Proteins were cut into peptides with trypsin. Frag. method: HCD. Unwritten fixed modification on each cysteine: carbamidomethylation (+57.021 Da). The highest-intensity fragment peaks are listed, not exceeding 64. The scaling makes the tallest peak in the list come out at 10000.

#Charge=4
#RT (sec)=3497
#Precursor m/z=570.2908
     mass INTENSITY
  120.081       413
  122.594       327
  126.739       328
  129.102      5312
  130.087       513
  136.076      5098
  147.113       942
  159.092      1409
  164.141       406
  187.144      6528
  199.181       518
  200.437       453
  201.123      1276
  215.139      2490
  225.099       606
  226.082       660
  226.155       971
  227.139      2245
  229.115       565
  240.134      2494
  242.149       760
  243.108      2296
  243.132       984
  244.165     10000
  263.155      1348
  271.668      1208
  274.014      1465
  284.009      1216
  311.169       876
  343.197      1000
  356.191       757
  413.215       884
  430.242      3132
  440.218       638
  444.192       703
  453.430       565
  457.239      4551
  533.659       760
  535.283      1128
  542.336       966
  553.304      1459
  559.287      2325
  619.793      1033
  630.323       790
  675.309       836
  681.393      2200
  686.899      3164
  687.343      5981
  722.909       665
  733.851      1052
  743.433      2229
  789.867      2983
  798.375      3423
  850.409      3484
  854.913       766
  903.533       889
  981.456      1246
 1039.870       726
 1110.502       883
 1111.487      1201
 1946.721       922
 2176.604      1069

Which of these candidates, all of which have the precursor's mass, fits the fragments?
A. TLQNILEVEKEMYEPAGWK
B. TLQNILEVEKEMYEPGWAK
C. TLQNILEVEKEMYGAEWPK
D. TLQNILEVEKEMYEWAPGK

C (TLQNILEVEKEMYGAEWPK). b and y ions matched: 12 for A, 12 for B, 16 for C and 12 for D.

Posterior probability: 0.99
Labelled peaks: y1 147.113 | y2 244.165 | y3 430.242 | y4 559.287 | y5 630.323 | y6 687.343 | y7 850.409 | y8 981.456 | y9 1110.502 | y10^2 619.793 | y12^2 733.851 | y13^2 798.375 | y14^2 854.913 | b2 215.139 | b3 343.197 | b4 457.239 | y1-H2O 129.102 | y1-NH3 130.087 | y2-H2O 226.155 | y2-NH3 227.139 | y3-NH3 413.215 | y11-H2O^2 675.309 | y13-NH3^2 789.867 | b4-NH3 440.218 | b5-NH3 553.304 | a2 187.144 | internal-LQ 242.149 | internal-QN 243.108 | internal-LE 243.132 | internal-LQN 356.191 | Imm-Y 136.076 | Imm-W 159.092